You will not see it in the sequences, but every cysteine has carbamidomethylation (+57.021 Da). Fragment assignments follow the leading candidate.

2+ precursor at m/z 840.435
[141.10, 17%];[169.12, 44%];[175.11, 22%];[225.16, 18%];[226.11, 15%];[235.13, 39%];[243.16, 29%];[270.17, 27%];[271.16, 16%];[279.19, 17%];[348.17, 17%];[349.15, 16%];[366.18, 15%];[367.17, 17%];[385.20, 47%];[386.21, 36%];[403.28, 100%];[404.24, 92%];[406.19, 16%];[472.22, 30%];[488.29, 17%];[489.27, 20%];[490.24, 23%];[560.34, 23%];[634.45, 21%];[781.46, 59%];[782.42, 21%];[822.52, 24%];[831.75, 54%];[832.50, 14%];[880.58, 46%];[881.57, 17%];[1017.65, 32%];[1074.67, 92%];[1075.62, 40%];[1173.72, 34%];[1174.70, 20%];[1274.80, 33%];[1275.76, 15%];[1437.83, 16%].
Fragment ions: 175.11 is y1 +R | 634.45 is y6 | 781.46 is y7 +F | 880.58 is y8 +V | 1017.65 is y9 +H | 1074.67 is y10 +G | 1173.72 is y11 +V | 1274.80 is y12 +T | 1437.83 is y13 +Y | 243.16 is b2 +QN | 406.19 is b3 +Y | 225.16 is b2-H2O | 489.27 is b4-H2O | 490.24 is b4-NH3 | 831.75 is parent-H2O++ | 881.57 is y8 iso1 | 1075.62 is y10 iso1 | 1174.70 is y11 iso1 | 1275.76 is y12 iso1
Proposed peptide: QNYTVGHVFSGLTTR
Est. probability: 99%
Alternatives: none
Molecular formula: C74H114N22O23; Monoisotopic mass: 1678.8427 Da; Matched intensity: 48%; Cleavages seen: 9 of 14; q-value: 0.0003; Species: Trypanosoma brucei; Precursor neutral mass: 1678.855 Da; Residues whose order the peaks leave open: Q1-N2, S10-T14

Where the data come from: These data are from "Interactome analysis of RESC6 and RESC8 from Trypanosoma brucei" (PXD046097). This sample is of Trypanosoma brucei origin. Sample details: strain: procyclic form 29-13; material: mitochondrial extract; extract: streptavidin pulldown of biotinylated proteins; genotype: RESC6-TurboID, RESC14 RNAi. The protease used was trypsin. Instrument = Orbitrap Fusion Lumos; fragmentation = HCD. Fragments were measured at unit resolution, so match them within 0.5 m/z.